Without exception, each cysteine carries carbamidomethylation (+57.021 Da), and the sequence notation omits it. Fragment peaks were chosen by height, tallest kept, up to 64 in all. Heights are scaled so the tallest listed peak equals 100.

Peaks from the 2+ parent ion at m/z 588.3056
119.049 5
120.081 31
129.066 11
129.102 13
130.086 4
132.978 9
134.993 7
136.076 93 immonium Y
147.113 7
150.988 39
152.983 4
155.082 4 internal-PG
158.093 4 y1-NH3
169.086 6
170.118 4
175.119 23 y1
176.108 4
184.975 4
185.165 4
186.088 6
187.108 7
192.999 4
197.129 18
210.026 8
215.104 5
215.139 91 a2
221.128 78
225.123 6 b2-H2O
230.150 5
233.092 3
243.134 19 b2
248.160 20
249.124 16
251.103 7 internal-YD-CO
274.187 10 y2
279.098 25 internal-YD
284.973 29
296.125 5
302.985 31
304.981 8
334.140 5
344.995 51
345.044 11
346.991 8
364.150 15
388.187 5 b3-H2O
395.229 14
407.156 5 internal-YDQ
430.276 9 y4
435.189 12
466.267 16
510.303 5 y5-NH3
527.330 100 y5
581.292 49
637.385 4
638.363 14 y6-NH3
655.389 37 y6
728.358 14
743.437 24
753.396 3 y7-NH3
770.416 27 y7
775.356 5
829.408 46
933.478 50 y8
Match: EIYDQPGVVR, 0.99
PTMs: none; Error: -1.4 ppm; Bonds covered: 7 of 9; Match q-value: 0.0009; Residues the ladder does not order: E1-I2, G7-V8

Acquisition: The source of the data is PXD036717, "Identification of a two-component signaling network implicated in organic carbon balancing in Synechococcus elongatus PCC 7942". Species of origin: Synechococcus elongatus PCC 7942 = FACHB-805. Proteins were proteolysed with trypsin. Which instrument? Q Exactive. The software merged each recognised isotope cluster into one peak at charge 1.